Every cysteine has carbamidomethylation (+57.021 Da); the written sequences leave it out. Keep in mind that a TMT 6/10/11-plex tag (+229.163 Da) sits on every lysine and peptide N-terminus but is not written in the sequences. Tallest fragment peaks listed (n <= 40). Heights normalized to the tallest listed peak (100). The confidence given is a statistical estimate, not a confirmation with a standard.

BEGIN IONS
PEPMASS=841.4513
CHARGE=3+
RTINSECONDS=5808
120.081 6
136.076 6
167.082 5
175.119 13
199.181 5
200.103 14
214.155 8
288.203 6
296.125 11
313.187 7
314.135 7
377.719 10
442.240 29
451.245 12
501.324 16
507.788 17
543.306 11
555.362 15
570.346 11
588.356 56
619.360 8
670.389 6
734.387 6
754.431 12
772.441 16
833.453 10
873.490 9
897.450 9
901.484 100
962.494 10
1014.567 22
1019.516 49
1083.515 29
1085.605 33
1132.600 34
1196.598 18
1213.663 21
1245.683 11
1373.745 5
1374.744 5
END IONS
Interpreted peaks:
  175.119 y1+ +R
  288.203 y2+ +L
  619.360 y5+ +ALM(ox)
  734.387 y6+ +D
  897.450 y7+ +Y
  1083.515 y9+ +GE
  1196.598 y10+ +I
  501.324 b3+ +TGL
  588.356 b4+ +S
  772.441 b6+ +PS
  901.484 b7+ +E
  1014.567 b8+ +L
  1085.605 b9+ +A
  1213.663 b10+ +Q
  555.362 y5-CH4SO+
  670.389 y6-CH4SO+
  833.453 y7-CH4SO+
  962.494 y8-CH4SO+
  1019.516 y9-CH4SO+
  1132.600 y10-CH4SO+
  1245.683 y11-CH4SO+
  1373.745 y12-CH4SO+
  570.346 b4-H2O+
  754.431 b6-H2O+
  873.490 a7+
  200.103 AQ internal
  296.125 PSE-H2O internal
  313.187 LAQ internal
  314.135 PSE internal
  136.076 immonium Y
  1374.744 y12-CH4SO+ iso1
Proposed peptides: {"TGLSPSELAQIIGEYDALM(ox)LR": "near certain, 99%"}
Modified residues: oxidation on M19
Elemental formula: C108[13C]4H185N26[15N]O36S
Calculated mass: 2521.3301 Da
Error: +0.8 ppm
Matched intensity: 85%
Backbone bonds with an ion: 14 of 20
From protein: D-3-phosphoglycerate dehydrogenase (Synpcc7942_1501, Q31N38)
Location: 45-65
Precursor neutral mass: 2521.332 Da
Order taken from the database: T1-L3, P5-S6, G13-E14, A17-M19

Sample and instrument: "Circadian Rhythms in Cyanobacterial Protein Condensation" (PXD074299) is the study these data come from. The sample originates from Synechococcus elongatus PCC 7942 = FACHB-805. Sample details: strain: PCC 7942; time: dawn; extract: insoluble pellet fraction. The proteins had been digested by trypsin. The mass spectrometer used was Orbitrap Fusion Lumos, with HCD as the fragmentation method.